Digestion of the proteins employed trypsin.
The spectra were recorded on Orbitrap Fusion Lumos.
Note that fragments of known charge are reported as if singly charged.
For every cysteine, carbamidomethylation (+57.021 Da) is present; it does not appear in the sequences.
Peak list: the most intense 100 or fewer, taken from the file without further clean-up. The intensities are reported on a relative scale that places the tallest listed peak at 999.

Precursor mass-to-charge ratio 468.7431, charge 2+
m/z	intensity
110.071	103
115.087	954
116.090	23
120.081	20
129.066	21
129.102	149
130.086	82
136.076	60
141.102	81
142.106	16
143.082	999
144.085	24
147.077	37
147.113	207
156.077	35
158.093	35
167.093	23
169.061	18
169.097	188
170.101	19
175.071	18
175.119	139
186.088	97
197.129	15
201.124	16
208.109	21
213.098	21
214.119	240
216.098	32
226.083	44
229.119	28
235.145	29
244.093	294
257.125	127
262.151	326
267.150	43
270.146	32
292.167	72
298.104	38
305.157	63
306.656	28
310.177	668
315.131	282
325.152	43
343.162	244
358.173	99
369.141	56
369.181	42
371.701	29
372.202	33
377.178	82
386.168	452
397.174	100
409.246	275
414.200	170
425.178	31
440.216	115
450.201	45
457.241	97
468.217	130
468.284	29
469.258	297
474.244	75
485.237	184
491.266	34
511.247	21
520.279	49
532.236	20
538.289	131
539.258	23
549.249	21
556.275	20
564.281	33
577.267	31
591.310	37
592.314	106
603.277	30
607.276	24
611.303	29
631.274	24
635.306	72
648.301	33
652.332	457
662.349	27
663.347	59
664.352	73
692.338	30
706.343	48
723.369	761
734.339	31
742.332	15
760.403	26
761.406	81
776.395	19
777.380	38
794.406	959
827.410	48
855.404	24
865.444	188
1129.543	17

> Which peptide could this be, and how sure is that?
AAAANEVYK
Assignment confidence: 99%

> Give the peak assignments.
143.08 (b2) | 794.41 (y7) | 115.09 (a2) | 723.37 (y6) | 310.18 (y2) | 652.33 (y5) | 386.17 (AANE internal) | 244.09 (NE internal) | 315.13 (ANE internal) | 409.25 (y3) | 343.16 (NEV internal) | 214.12 (b3) | 147.11 (y1) | 865.44 (y8) | 414.20 (ANEV internal) | 129.10 (y1-H2O) | 538.29 (y4) | 257.13 (AAN internal) | 186.09 (AN internal) | 130.09 (y1-NH3) | 635.31 (y5-NH3) | 292.17 (y2-H2O) | 136.08 (Imm-Y) | 520.28 (y4-H2O) | 706.34 (y6-NH3) | 226.08 (NE-H2O internal) | 325.15 (NEV-H2O internal) | 777.38 (y7-NH3) | 158.09 (AN-CO internal) | 216.10 (NE-CO internal) | 229.12 (EV internal) | 144.09 (b2 M+1) | 116.09 (a2 M+1) | 776.40 (y7-H2O) | 201.12 (EV-CO internal)